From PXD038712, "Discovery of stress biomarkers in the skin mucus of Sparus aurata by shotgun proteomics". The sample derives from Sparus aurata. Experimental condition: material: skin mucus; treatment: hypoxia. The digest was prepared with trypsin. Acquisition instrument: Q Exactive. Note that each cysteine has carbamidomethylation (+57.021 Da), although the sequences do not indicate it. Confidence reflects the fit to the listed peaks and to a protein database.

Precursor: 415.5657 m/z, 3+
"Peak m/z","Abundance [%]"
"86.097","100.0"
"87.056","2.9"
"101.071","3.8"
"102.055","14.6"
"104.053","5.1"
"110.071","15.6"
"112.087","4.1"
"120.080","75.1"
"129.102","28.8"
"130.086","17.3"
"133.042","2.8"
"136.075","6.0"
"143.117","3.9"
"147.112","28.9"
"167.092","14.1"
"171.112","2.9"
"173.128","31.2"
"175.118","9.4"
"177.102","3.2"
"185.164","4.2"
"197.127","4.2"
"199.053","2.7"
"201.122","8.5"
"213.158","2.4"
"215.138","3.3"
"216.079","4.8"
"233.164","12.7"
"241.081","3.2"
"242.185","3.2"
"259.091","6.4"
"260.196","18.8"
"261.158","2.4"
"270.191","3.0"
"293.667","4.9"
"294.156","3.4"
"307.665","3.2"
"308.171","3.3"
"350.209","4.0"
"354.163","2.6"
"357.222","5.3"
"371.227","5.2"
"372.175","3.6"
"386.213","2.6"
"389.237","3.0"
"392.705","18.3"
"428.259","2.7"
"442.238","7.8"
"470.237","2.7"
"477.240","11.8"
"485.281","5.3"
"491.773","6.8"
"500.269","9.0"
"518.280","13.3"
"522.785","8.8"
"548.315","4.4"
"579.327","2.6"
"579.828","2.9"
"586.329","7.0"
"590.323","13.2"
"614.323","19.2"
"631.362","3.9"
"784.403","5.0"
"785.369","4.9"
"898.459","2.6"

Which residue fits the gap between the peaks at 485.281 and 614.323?
Gap: 129.042 | Match: glutamate (E) | Residue mass: 129.043

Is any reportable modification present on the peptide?
No modifications to list.

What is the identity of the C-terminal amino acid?
Lysine, K.

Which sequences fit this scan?
SLRQEIEELK
Probability correct: 0.99

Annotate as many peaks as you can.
{"147.11": "y1", "260.20": "y2", "389.24": "y3", "518.28": "y4", "631.36": "y5", "522.79": "y8++", "579.33": "y9++", "201.12": "b2", "357.22": "b3", "485.28": "b4", "614.32": "b5", "307.67": "b5++", "129.10": "y1-H2O", "130.09": "y1-NH3", "242.19": "y2-H2O", "371.23": "y3-H2O", "500.27": "y4-H2O", "173.13": "a2", "586.33": "a5", "241.08": "internal EE-H2O", "259.09": "internal EE", "270.19": "internal LR", "354.16": "internal EIE-H2O", "372.18": "internal EIE", "86.10": "imm L/I", "101.07": "imm Q", "102.06": "imm E", "112.09": "imm R-NH3", "579.83": "y9++ M+1"}